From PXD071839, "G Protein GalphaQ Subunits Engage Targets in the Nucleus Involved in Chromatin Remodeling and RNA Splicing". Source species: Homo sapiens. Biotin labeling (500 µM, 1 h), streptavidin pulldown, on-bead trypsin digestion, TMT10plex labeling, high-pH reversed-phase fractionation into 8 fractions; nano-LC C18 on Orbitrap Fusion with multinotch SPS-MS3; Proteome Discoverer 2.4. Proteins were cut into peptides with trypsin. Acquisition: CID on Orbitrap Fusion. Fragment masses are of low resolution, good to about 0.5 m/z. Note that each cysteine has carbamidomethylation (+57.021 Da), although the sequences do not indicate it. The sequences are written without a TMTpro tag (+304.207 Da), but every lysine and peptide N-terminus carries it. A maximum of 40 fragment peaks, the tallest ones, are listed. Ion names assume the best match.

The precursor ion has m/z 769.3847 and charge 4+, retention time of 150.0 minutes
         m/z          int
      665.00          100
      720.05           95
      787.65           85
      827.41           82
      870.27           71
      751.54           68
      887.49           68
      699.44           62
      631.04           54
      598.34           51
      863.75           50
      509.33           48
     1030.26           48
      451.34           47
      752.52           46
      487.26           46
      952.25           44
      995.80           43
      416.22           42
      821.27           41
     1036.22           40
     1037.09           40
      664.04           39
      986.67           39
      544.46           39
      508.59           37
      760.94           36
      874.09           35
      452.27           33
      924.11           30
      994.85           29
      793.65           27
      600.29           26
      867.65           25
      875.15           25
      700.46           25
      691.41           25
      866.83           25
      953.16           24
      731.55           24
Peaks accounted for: 416.22 y3 +QLR, 487.26 y4 +A, 874.09 y15++, 994.85 y17++ +QI, 1030.26 y18++ +A, 793.65 b10++, 866.83 b11++ +M(+15.99), 952.25 b13++ +IG, 995.80 b14++ +S, 600.29 y5 or a2, 986.67 y8 or b14-H2O++
Likeliest peptide: YCM(+15.99)QLAQIQEM(+15.99)IGSVEEQLAQLR
Match probability: 90%
Other contenders: nothing close
PTMs: oxidation on M3 and oxidation on M11; Elemental formula: C124[13C]7H217N33[15N]2O43S3; Theoretical neutral mass: 3073.5207 Da; Matched intensity: 22%; Cleavages seen: 9 of 22; Protein match: Keratin, type I cytoskeletal 14 (KRT14, P02533); Location: 366-388; Species: Homo sapiens; Precursor neutral mass: 3073.510 Da; Order not fixed by the main ion series: Y1-L5, Q7-I8, Q9-E10, I12-G13, V15-L19, Q21-R23